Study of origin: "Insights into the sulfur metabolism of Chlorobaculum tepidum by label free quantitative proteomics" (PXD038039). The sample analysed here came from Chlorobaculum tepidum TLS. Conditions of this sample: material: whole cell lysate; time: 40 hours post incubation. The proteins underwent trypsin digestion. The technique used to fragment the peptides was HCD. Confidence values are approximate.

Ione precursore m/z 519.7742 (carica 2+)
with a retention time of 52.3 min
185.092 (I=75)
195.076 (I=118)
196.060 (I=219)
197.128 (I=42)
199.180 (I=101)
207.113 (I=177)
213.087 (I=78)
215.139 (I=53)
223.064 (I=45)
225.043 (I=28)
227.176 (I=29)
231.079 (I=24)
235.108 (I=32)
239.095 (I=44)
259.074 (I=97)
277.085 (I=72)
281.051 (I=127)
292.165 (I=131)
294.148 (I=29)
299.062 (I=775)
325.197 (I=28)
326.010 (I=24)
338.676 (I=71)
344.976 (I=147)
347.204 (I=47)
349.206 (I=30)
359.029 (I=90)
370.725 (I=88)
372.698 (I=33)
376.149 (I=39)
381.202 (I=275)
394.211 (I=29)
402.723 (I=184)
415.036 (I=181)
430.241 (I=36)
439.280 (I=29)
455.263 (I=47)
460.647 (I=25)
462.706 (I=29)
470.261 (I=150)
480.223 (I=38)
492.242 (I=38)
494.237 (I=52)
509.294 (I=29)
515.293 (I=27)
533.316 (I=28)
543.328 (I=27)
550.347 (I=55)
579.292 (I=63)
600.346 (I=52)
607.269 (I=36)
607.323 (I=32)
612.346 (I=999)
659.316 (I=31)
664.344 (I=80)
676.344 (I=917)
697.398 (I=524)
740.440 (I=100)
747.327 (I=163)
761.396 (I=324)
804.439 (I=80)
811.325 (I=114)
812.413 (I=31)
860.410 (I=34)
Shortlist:
1. AYKPVTM(ox)GR - 0.98
Modified residues: oxidation on M7; Molecular formula: C45H75N13O13S; Error: +1.0 ppm; Matched intensity: 37%; Cleavages seen: 4 of 8; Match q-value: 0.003; Observed mass: 1037.534 Da; Residues whose order the peaks leave open: A1-Y2, T6-R9
Peaks accounted for: [(207.113, "a2"), (235.108, "b2"), (338.676, "y6^2"), (370.725, "y7-CH4SO^2"), (394.211, "y7-NH3^2"), (402.723, "y7^2"), (480.223, "y4"), (515.293, "y5-CH4SO"), (579.292, "y5"), (612.346, "y6-CH4SO"), (659.316, "y6-NH3"), (676.344, "y6"), (740.440, "y7-CH4SO"), (804.439, "y7")]